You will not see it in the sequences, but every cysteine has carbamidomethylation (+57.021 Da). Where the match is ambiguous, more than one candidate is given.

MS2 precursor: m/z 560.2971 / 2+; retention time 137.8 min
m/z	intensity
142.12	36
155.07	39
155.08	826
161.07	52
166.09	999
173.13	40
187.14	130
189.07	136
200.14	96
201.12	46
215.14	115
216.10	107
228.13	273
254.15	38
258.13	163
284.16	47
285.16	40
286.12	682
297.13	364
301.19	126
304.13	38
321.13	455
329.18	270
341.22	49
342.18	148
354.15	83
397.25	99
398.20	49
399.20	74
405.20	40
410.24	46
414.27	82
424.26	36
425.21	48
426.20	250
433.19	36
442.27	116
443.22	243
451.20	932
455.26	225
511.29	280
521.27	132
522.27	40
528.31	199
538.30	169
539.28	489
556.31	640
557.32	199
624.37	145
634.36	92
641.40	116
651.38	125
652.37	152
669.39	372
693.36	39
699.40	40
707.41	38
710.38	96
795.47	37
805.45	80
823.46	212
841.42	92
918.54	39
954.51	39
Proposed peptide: ITGGLNIPGMF
Match probability: 99%
Mods: none
Elemental formula: C51H82N12O14S
Calculated mass: 1118.5794 Da
Precursor error: +0.2 ppm
Bonds covered: 8 of 10
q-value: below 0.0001
Precursor neutral mass: 1118.580 Da
Ions assigned: [(166.09, "y1"), (451.20, "y4"), (155.08, "internal PG"), (286.12, "internal PGM"), (556.31, "b6"), (539.28, "b6-NH3"), (669.39, "b7"), (297.13, "y2"), (228.13, "internal LN"), (329.18, "b4"), (823.46, "b9"), (528.31, "a6"), (538.30, "b6-H2O"), (652.37, "b7-NH3"), (342.18, "internal GGLN"), (189.07, "internal GM"), (187.14, "a2"), (301.19, "a4"), (651.38, "b7-H2O"), (442.27, "b5"), (215.14, "b2"), (216.10, "internal TGG"), (200.14, "internal LN-CO"), (354.15, "y3"), (414.27, "a5"), (805.45, "b9-H2O"), (399.20, "internal IPGM"), (161.07, "internal GM-CO"), (341.22, "internal LNI"), (285.16, "internal GLN"), (954.51, "b10"), (254.15, "b3-H2O"), (795.47, "a9"), (424.26, "b5-H2O"), (433.19, "y4-H2O")]

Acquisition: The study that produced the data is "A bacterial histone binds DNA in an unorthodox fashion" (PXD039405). Sample conditions: organism: Bdellovibrio bacteriovorus; material: cells; extract: whole cell extract; method: Q Exactive, HCD, 120 min gradient. The enzyme used for digestion was trypsin. Precursor fragmentation: HCD.